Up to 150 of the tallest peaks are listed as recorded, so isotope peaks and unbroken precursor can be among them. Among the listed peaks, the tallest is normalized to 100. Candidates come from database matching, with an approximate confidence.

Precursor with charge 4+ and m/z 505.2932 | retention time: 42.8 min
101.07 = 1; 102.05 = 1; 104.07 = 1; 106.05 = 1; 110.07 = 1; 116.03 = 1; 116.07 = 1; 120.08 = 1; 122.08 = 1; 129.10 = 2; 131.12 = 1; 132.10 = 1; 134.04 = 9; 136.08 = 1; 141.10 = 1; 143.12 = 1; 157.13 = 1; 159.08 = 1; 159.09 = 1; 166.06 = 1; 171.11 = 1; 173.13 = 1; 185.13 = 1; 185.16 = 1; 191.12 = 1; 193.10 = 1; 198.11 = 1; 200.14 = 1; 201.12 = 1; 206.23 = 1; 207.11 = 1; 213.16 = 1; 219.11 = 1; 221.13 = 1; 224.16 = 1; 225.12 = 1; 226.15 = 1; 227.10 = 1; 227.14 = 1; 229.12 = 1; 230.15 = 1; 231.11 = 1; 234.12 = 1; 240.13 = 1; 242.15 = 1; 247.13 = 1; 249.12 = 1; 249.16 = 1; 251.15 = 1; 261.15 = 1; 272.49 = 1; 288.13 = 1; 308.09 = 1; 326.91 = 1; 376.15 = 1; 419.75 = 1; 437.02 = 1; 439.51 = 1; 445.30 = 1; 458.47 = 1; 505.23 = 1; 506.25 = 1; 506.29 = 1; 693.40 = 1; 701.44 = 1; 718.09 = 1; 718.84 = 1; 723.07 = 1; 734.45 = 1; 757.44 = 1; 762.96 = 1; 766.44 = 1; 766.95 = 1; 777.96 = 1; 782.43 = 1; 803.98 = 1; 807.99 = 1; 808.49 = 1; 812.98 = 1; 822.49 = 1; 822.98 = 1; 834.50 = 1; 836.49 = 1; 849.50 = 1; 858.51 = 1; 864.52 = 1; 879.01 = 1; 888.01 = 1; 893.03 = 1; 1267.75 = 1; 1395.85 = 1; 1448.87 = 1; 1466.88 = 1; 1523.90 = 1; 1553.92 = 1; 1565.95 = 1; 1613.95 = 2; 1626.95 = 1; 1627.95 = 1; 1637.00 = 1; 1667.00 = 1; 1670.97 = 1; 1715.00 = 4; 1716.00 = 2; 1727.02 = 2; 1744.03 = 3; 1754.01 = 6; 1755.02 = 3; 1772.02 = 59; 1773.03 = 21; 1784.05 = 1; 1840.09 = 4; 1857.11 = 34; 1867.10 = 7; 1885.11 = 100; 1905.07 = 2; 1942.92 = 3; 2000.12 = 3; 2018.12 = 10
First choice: LQGNRIRSITKKAFTGLD, probability 90%
Molecular formula: C88H152N28O26
Error: +0.2 ppm
Intensity explained: 86%
Source protein: Leucine rich repeats and immunoglobulin like domains 3 (LRIG3, A0AAA9SF70)
Protein's organism: Bos taurus
Peak identities: 1885.11 b17, 1772.02 b16, 1857.11 a17, 1773.03 b16 iso1, 134.04 y1, 1867.10 b17-H2O, 1754.01 b16-H2O, 1715.00 b15, 1755.02 b16-H2O iso1, 1744.03 a16, 1905.07 y17, 1613.95 b14, 1716.00 b15 iso1, 1267.75 b11, 247.13 y2, 1448.87 b13-H2O, 116.03 y1-H2O, 120.08 imm. F, 1395.85 b12, 143.12 int. GL-CO, 1466.88 b13, 242.15 b2, 191.12 int. AF-CO, 171.11 int. GL, 159.08 int. TG, 419.75 b7++, 221.13 int. FT-CO, 249.12 int. FT, 200.14 int. KA, 229.12 y2-H2O, 201.12 int. SI, 219.11 int. AF, 225.12 b2-NH3, 101.07 imm. Q, 173.13 int. SI-CO, 231.11 int. FT-H2O, 230.15 int. TK

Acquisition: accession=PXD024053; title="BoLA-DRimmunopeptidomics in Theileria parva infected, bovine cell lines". In terms of species, the sample is from Bos taurus. Proteolytic digestion was not part of the sample preparation.